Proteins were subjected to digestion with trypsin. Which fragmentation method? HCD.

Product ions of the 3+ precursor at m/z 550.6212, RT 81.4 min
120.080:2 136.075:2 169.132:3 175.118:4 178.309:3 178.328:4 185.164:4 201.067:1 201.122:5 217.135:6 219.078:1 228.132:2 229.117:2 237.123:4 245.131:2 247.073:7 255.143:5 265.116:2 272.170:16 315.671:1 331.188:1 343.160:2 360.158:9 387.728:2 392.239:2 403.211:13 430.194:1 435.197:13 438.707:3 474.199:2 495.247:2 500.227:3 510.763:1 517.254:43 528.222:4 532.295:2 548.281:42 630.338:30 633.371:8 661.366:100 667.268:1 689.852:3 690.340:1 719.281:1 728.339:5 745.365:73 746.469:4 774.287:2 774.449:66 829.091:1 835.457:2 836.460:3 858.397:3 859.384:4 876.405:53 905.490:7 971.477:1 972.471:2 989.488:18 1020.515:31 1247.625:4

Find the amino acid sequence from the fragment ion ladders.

Since the precursor at m/z 550.6212 has charge 3+, its neutral mass is 1648.842 Da.

Take water plus a proton (19.018) as the start and read the y series from the C-terminus:
y1 175.118: +156.100 = R
y2 272.170: +97.052 = P
y3 403.211: +131.041 = M
y4 517.254: +114.043 = N
y5 630.338: +113.084 = L/I
y6 745.365: +115.027 = D
y7 876.405: +131.040 = M
y8 989.488: +113.083 = L/I
The whole peptide (MH+) lies 660.36 above the last y ion, matching a gap of unknown composition

b ions read from the N-terminal end; the starting point is a proton (1.007):
b(n) 435.197: +434.190 = a gap of unknown composition
b(n) 548.281: +113.084 = L/I
b(n) 661.366: +113.085 = L/I
b(n) 774.449: +113.083 = L/I
b(n) 905.490: +131.041 = M
b(n) 1020.515: +115.025 = D

From these steps alone: {434.190}LLLMDLNMPR. Each L may be isoleucine.

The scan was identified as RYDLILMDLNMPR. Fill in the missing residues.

434.190 = RYD (calculated 434.191)
The whole peptide comes to 1648.843 Da, against 1648.842 measured.

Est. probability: 99%
Interpreted peaks: imm Y = 136.075, y1+ = 175.118, int DL-CO = 201.122, int LM-CO = 217.135, int MD-CO = 219.078, int LN = 228.132, int DL = 229.117, int LM = 245.131, int MD = 247.073, y2-NH3+ = 255.143, y2+ = 272.170, y5++ = 315.671, b5++ = 331.188, int DLN = 343.160, int LMD = 360.158, b6++ = 387.728, y3+ = 403.211, y7-NH3++ = 430.194, b3+ = 435.197, y7++ = 438.707, int MDLN = 474.199, y8++ = 495.247, y4-NH3+ = 500.227, b8++ = 510.763, y4+ = 517.254, b4+ = 548.281, y5+ = 630.338, a5+ = 633.371, b5+ = 661.366, b11++ = 689.852, y6-NH3+ = 728.339, y6+ = 745.365, b6+ = 774.449, y7-H2O+ = 858.397, y7-NH3+ = 859.384, y7+ = 876.405, b7+ = 905.490, y8-H2O+ = 971.477, y8-NH3+ = 972.471, y8+ = 989.488, b8+ = 1020.515